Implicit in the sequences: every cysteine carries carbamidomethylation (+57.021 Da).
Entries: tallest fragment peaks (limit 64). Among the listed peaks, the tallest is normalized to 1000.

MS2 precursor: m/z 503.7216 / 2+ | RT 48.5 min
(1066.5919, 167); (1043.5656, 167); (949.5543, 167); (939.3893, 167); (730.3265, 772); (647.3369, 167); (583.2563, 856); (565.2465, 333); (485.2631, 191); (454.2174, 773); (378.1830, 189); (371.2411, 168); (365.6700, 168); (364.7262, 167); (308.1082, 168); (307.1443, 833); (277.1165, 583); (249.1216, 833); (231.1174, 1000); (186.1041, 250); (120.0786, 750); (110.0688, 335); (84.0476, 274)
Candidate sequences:
1. EFFEFCK (0.99)
Chemical formula: C48H63N9O13S
Monoisotopic mass: 1005.4266 Da
Mass error: +2.0 ppm
Intensity explained: 67%
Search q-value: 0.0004
Measured neutral mass: 1005.429 Da
Peak assignments: E-18 immonium at 84.05, F immonium at 120.08, a2 at 249.12, b2 at 277.12, y2 at 307.14, int(FC) at 308.11, y5(2+) at 365.67, y3 at 454.22, y4-18 at 565.25, y4 at 583.26, y5 at 730.33

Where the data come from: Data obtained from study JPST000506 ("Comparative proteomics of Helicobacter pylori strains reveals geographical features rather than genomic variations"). Experimental condition: organism: Helicobacter pylori. Proteolysis: trypsin.